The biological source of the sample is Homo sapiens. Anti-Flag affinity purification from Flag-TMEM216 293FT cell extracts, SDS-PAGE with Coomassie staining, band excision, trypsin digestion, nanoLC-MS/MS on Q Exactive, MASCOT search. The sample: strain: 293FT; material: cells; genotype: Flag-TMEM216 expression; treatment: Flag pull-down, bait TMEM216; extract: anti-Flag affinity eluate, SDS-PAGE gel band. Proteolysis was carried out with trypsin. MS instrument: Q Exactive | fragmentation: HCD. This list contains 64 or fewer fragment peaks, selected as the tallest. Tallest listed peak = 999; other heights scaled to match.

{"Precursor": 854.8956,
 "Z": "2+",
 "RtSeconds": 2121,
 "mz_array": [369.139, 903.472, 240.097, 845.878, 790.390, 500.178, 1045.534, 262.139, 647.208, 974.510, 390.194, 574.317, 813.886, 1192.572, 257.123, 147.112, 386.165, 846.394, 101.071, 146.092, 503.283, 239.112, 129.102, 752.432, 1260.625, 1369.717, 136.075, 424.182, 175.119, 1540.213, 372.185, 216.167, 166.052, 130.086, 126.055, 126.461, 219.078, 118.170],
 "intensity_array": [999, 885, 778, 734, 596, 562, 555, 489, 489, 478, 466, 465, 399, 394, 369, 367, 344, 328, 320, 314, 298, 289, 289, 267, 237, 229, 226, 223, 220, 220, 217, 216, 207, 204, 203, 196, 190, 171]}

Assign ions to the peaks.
[(101.07, "a1"), (129.10, "y1-18"), (130.09, "y1-17"), (147.11, "y1"), (219.08, "int M[Oxidation]A"), (239.11, "b2-18"), (240.10, "b2-17"), (257.12, "b2"), (262.14, "y2"), (369.14, "b3-17"), (372.19, "y3-18"), (386.17, "b3"), (390.19, "y3"), (500.18, "b4-17"), (503.28, "y4"), (574.32, "y5"), (647.21, "b5-17"), (790.39, "y7"), (903.47, "y8"), (974.51, "y9"), (1192.57, "y11")]

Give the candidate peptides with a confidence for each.
QQEMM[Oxidation]AALTDAIQDK [confident]

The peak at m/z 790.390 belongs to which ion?
Peak at m/z 790.390, assigned y7: the last 7 residues (TDAIQDK), charge 1+.

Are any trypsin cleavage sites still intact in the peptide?
None present.

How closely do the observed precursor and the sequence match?
Calculated m/z: 854.8977; error: -2.4 ppm.

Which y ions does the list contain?
y1, y2, y3, y4, y5, y7, y8, y9 and y11.